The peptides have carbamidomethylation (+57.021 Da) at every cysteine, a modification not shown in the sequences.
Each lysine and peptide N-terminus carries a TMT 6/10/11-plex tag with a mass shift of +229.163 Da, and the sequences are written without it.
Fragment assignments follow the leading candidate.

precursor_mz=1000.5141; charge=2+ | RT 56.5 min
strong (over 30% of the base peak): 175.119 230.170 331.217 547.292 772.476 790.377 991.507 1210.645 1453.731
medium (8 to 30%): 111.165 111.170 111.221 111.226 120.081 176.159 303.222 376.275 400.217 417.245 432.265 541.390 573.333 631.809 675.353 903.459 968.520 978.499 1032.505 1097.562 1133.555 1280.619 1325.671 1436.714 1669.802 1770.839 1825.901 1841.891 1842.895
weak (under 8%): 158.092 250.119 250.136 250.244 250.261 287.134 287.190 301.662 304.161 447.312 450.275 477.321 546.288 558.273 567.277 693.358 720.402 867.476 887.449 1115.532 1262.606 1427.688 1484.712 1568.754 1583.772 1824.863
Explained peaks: 175.119 = y1 +R, 304.161 = y2 +E, 417.245 = y3 +L, 573.333 = y5 +GV, 720.402 = y6 +F, 867.476 = y7 +F, 968.520 = y8 +T, 1097.562 = y9 +E, 1210.645 = y10 +I, 1325.671 = y11 +D, 1453.731 = y12 +Q, 1568.754 = y13 +D, 1669.802 = y14 +T, 331.217 = b1 +T, 432.265 = b2 +T, 547.292 = b3 +D, 675.353 = b4 +Q, 790.377 = b5 +D, 903.459 = b6 +I, 1032.505 = b7 +E, 1133.555 = b8 +T, 1280.619 = b9 +F, 1427.688 = b10 +F, 1484.712 = b11 +G, 1583.772 = b12 +V, 1825.901 = b14 +LE, 158.092 = y1-NH3, 287.134 = y2-NH3, 400.217 = y3-NH3, 1436.714 = y12-NH3, 1115.532 = b8-H2O, 1262.606 = b9-H2O, 303.222 = a1, 991.507 = p-H2O 2+, 120.081 = F immonium, 230.170 = whole tag
Peptide matches:
- TTDQDIETFFGVLER | 0.99
Molecular formula: C86[13C]4H139N20[15N]O30; Matched intensity: 69%; Bonds covered: 14 of 14; Source protein: Aminotransferase class V-fold PLP-dependent enzyme (E8L03_05580, A0ABX6NCW0); Residues: 364-378; Species: Oceanidesulfovibrio marinus; Measured neutral mass: 1999.014 Da; Peptide ends: one end was not made by the enzyme

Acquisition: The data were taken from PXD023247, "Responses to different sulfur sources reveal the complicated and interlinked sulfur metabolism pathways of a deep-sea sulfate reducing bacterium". The biological material was derived from Oceanidesulfovibrio marinus. Sample conditions: run type: fraction series; strain: CS1; material: cells. Enzymatic digestion was performed using trypsin. Spectra were acquired by HCD fragmentation; the instrument was Q Exactive Plus.